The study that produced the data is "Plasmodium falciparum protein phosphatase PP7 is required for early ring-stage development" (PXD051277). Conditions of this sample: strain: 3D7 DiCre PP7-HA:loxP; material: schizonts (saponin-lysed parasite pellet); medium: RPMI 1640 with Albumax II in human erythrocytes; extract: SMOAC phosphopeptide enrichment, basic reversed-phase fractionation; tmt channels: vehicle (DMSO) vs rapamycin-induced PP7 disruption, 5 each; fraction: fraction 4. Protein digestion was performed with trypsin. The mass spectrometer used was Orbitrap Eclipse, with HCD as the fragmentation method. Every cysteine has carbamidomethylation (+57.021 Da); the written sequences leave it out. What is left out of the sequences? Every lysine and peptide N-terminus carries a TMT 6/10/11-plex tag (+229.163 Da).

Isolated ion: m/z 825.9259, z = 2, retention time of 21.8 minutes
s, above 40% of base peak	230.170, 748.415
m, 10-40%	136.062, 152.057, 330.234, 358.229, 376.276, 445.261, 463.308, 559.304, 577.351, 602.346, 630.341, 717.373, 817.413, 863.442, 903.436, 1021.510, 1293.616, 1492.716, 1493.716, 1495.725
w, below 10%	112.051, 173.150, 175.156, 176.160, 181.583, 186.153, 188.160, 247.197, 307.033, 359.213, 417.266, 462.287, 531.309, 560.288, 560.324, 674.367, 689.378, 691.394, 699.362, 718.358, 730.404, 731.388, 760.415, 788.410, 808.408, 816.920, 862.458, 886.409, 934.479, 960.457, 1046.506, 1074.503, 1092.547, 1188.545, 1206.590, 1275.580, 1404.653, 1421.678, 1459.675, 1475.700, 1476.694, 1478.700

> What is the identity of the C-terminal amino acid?
Lysine (K)

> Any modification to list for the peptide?
Yes, namely deamidation on N7.

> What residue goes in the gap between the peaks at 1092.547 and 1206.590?
With a residue mass of 114.043, asparagine (N) matches the gap of 114.043.

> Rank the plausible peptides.
QSNASAN[+0.9840]GNNSK (99%)

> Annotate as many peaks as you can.
mz,ion
376.276,y_1+
463.308,y_2+
577.351,y_3+
691.394,y_4+
748.415,y_5+
863.442,y_6+
934.479,y_7+
1021.510,y_8+
1092.547,y_9+
1206.590,y_10+
1293.616,y_11+
358.229,b_1+
445.261,b_2+
559.304,b_3+
630.341,b_4+
717.373,b_5+
788.410,b_6+
903.436,b_7+
960.457,b_8+
1074.503,b_9+
1188.545,b_10+
1275.580,b_11+
560.324,y_3-NH3+
674.367,y_4-NH3+
730.404,y_5-H2O+
731.388,y_5-NH3+
699.362,b_5-H2O+
886.409,b_7-NH3+
330.234,a_1+
417.266,a_2+
531.309,a_3+
602.346,a_4+
689.378,a_5+
760.415,a_6+
1046.506,a_9+
816.920,precursor-H2O++
817.413,precursor-NH3++
230.170,whole tag

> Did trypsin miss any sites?
None present.

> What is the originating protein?
Protein transport protein Sec61 subunit beta (PF3D7_0821800, C0H4W6), residues 19 to 30.

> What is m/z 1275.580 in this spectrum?
Identity of m/z 1275.580: b_11+ - the first 11 residues (QSNASANGNNS), charge 1+.

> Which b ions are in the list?
b1, b2, b3, b4, b5, b6, b7, b8, b9, b10 and b11.